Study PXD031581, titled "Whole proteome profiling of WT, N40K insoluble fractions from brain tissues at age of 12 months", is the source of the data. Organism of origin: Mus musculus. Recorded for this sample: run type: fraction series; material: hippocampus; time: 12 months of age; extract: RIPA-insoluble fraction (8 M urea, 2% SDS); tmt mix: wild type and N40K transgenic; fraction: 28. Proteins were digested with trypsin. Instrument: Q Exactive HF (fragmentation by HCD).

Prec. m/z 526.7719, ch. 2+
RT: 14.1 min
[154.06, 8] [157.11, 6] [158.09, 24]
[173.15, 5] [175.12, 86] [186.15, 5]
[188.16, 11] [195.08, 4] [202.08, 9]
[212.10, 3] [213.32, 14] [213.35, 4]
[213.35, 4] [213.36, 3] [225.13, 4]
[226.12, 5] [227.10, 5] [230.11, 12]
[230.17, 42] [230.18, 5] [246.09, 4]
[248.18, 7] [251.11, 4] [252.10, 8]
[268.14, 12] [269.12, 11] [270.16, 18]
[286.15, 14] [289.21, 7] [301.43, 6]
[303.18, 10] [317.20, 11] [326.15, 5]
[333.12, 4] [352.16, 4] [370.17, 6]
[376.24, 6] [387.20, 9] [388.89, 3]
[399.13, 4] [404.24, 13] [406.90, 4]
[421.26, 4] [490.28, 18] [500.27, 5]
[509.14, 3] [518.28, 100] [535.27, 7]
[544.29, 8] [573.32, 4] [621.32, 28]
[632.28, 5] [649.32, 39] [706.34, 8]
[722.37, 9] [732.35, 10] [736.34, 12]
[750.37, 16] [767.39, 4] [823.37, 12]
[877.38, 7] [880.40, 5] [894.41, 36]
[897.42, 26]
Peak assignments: y(1) +R 175.12, y(2) +Q 303.18, y(4) +MT 535.27, y(6) +SN 736.34, b(1) +[TMT6plex]-S 317.20, b(2) +S 404.24, b(3) +N 518.28, b(4) +M 649.32, b(5) +T 750.37, y(1)-H2O 157.11, y(1)-NH3 158.09, y(2)-NH3 286.15, y(3)-NH3 387.20, b(3)-H2O 500.27, b(5)-H2O 732.35, a(1) 289.21, a(2) 376.24, a(3) 490.28, a(4) 621.32, a(5) 722.37, internal-SN 202.08, internal-TQ-H2O 212.10, internal-TQ 230.11, internal-NM 246.09, internal-SNM 333.12, whole tag 230.17
Proposed sequence: [TMT6plex]-SSNMTQR (prob. 0.99)
Elemental formula: C38[13C]4H74N13[15N]O15S
Theoretical neutral mass: 1051.5283 Da
Mass error: +0.9 ppm
Share of listed intensity explained: 63%
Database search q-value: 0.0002
Protein: Neurobeachin (Nbea, Q9EPN1)
Residues: 2272-2278